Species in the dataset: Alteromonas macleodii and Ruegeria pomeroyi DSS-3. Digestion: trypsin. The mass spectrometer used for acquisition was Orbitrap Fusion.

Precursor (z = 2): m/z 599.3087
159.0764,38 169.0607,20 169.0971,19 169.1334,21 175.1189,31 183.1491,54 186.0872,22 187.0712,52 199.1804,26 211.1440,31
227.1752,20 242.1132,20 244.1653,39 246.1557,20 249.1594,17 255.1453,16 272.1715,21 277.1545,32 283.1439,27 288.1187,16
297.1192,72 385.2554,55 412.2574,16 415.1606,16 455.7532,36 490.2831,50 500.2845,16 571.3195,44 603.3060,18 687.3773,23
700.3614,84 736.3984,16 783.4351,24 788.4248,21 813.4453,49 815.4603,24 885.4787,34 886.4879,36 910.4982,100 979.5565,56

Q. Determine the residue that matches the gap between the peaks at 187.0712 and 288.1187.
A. The interval measures 101.0475 and matches threonine (T), residue mass 101.0477.

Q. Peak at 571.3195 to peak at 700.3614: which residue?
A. Gap 129.0419: glutamate (E), residue mass 129.0426.

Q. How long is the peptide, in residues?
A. 11 amino acid residues.

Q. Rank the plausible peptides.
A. DATPLEADLPR, 0.99

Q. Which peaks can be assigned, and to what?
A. {"175.12": "y1", "272.17": "y2", "385.26": "y3", "500.28": "y4", "571.32": "y5", "700.36": "y6", "813.45": "y7", "910.50": "y8", "455.75": "y8(2+)", "187.07": "b2", "288.12": "b3", "255.15": "y2-NH3", "277.15": "y5-H2O(2+)", "169.06": "b2-H2O", "159.08": "a2", "183.15": "internal PL-CO", "211.14": "internal PL"}

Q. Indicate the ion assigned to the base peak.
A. The peak at m/z 910.4982 is assigned to y8, which represents the last 8 residues (PLEADLPR), charge 1+.

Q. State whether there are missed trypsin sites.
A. No missed sites.

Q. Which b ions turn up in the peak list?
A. b2 and b3.